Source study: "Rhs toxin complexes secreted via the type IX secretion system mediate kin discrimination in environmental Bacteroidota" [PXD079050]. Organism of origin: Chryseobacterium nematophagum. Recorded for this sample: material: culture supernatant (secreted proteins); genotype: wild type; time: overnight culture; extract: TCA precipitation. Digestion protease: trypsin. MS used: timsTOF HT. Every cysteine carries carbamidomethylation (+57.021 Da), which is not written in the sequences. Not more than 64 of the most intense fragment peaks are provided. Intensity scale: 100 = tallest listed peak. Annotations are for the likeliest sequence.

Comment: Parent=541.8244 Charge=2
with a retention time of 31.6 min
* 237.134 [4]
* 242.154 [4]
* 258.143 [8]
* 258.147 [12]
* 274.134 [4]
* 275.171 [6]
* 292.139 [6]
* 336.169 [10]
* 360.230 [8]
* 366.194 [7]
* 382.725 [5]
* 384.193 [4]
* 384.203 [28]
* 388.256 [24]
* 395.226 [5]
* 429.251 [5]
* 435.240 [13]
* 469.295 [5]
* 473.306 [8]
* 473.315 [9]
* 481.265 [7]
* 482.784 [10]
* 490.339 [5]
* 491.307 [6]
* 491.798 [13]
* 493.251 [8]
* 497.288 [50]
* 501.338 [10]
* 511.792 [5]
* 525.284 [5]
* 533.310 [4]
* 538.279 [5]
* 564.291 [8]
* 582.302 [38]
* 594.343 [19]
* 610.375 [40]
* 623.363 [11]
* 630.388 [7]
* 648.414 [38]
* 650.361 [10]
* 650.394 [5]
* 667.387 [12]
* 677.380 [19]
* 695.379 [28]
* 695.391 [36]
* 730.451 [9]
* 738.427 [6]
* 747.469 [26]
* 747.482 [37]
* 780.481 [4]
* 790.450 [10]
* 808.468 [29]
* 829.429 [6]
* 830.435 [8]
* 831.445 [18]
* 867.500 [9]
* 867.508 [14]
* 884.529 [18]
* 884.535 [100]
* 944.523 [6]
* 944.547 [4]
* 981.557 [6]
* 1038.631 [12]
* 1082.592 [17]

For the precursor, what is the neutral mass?
The expression (m/z − 1.00728) × 2 evaluates to 1081.634 Da.

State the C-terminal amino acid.
Lysine, i.e. K.

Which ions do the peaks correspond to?
y2 +QK: 275.171
y3 +I: 388.256
y4 +I: 501.338
y5 +F: 648.414
y6 +V: 747.482
y7 +H: 884.535
y8(2+) +P: 491.307
b3 +TPH: 336.169
b4 +V: 435.240
b5 +F: 582.302
b6 +I: 695.391
b7 +I: 808.468
y2-NH3: 258.143
y6-NH3: 730.451
y7-NH3: 867.508
y8-NH3(2+): 482.784
b5-H2O: 564.291
b6-H2O: 677.380
b7-H2O: 790.450
a7: 780.481
prec-NH3(2+): 533.310
HV internal: 237.134
VFI internal: 360.230
HVF internal: 384.203
VFII internal: 473.315
HVFI internal: 497.288
PHVFI internal: 594.343

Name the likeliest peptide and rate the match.
TPHVFIIQK (prob. 99%)

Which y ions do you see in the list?
y2, y3, y4, y5, y6, y7 and y8.

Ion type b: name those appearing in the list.
b3, b4, b5, b6 and b7.

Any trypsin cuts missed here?
No missed cleavages.